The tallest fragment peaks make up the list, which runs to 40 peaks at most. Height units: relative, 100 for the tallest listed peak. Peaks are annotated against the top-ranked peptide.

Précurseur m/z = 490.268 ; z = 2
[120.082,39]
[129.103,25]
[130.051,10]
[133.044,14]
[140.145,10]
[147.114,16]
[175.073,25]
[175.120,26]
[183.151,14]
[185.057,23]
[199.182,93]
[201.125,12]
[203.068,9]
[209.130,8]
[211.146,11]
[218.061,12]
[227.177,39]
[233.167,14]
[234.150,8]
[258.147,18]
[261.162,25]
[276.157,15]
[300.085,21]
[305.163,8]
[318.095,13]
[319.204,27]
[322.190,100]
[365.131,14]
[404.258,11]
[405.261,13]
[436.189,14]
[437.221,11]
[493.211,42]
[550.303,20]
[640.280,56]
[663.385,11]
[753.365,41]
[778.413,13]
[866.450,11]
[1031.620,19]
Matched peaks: y1 +K 147.11, y2 +E 276.16, y3 +C[Carbamidomethyl] 436.19, y4 +G 493.21, y5 +F 640.28, y6 +L 753.37, y7 +L 866.45, b2 +IL 227.18, y1-H2O 129.10, y2-H2O 258.15, a2 199.18, internal GC[Carbamidomethyl] 218.06, internal LF-CO 233.17, internal LF 261.16, internal FGC[Carbamidomethyl] 365.13, imm F 120.08, imm C(cam) 133.04
Peptide: ILLFGC[Carbamidomethyl]EK (prob. 0.99)
Modified residues: carbamidomethylation on C6
Formula: C45H74N10O12S
Matched intensity: 54%
Cleavages seen: 7 of 7
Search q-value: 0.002
Protein match: Golgin subfamily A member 4 (GOLGA4, Q13439)
Taxon: Homo sapiens
Observed mass: 978.521 Da

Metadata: The sample comes from Homo sapiens. Proximity-labelling proteomics to find proteins interacting with the Kv1.3 potassium channel in Jurkat T cells. TurboID was fused to the N or C terminus of Kv1.3, or to a C-terminal fusion lacking the PDZ-binding motif, and stably expressed. Biotinylated proteins (streptavidin pull-down) and whole-cell proteomes were compared with untransduced control cells (n=3 per group). Sample details: strain: Jurkat clone E6-1; material: cells; medium: RPMI-1640 with 10% FBS. Digest: trypsin. The instrument used was Q Exactive. Peaks come from MaxQuant's processed lists, in which most multiply charged fragments are given as 1+.